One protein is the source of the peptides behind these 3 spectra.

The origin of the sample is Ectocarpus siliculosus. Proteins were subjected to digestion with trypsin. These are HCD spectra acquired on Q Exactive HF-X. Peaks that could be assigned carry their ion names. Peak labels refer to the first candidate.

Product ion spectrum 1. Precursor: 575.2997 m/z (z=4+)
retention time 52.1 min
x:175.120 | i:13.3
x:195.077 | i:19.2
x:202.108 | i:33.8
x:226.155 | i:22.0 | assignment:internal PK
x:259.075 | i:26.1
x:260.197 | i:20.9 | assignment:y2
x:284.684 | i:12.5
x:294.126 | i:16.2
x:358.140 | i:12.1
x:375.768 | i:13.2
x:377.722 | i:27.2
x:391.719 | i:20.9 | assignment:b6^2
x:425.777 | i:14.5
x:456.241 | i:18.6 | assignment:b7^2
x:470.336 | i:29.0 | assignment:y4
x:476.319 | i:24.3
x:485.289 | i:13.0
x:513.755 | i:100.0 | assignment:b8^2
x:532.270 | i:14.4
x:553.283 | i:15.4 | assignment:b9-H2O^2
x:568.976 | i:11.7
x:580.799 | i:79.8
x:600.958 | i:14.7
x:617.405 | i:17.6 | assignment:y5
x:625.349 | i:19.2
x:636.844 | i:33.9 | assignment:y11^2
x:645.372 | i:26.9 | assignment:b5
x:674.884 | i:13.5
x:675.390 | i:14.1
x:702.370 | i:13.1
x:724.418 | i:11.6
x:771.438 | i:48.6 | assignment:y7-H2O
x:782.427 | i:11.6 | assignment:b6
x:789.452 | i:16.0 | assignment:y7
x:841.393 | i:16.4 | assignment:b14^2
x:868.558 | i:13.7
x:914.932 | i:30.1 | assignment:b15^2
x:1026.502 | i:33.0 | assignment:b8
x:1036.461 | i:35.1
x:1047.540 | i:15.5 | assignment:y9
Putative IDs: {"FLRVEHEDPKEEGDFPLIK": 0.99}

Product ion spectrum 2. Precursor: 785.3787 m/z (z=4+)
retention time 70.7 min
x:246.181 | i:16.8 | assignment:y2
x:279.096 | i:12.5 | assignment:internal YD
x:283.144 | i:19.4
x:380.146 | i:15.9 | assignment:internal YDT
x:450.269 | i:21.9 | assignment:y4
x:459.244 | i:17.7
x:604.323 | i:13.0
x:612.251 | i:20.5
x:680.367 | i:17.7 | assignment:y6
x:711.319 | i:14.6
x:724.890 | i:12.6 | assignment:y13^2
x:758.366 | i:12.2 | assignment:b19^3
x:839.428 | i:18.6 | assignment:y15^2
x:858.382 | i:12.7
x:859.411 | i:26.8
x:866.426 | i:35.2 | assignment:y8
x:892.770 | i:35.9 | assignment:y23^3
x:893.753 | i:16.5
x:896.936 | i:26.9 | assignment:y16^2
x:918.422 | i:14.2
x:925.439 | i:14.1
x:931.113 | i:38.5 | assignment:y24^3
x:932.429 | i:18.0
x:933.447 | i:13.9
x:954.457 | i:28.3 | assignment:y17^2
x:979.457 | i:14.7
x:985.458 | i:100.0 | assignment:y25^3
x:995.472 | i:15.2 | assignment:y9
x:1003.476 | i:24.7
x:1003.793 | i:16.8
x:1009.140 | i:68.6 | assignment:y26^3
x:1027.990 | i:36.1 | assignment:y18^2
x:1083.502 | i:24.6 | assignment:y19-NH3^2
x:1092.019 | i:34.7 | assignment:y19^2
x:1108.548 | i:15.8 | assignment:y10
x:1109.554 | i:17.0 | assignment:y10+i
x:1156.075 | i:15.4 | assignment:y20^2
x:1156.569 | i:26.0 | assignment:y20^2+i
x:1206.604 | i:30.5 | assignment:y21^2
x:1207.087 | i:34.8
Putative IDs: {"IAYDTYTKQFDDNDRAILEGETEGFVK": 0.99}

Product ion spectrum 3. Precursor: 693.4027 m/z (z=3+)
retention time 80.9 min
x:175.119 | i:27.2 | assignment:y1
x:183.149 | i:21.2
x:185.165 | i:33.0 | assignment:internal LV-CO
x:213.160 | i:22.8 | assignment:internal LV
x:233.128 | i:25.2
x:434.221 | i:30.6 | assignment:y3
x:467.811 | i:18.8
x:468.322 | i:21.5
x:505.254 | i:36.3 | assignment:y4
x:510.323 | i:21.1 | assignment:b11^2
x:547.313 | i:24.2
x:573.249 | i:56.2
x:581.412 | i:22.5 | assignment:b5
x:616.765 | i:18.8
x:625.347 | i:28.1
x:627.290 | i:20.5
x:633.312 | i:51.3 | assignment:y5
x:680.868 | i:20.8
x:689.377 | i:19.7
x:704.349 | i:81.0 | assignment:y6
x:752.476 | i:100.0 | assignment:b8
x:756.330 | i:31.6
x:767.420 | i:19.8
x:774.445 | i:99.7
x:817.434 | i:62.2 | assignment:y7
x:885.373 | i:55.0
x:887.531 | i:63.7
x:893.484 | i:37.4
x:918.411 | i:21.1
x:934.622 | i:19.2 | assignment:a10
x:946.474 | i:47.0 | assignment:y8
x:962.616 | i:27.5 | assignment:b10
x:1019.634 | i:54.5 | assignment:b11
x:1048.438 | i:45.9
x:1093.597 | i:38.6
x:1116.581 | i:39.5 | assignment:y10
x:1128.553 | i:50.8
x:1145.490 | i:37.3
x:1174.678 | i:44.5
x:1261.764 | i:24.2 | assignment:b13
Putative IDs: {"RLVVIGGGPIGLELAQAMQR": 0.99}

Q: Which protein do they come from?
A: Mercuric reductase A (Esi_0098_0083, D7G9I3).

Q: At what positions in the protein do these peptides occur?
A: RLVVIGGGPIGLELAQAMQR (88-107), FLRVEHEDPKEEGDFPLIK (150-168), IAYDTYTKQFDDNDRAILEGETEGFVK (291-317).

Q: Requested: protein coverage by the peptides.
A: The covered part amounts to 66 of 399 residues (17%).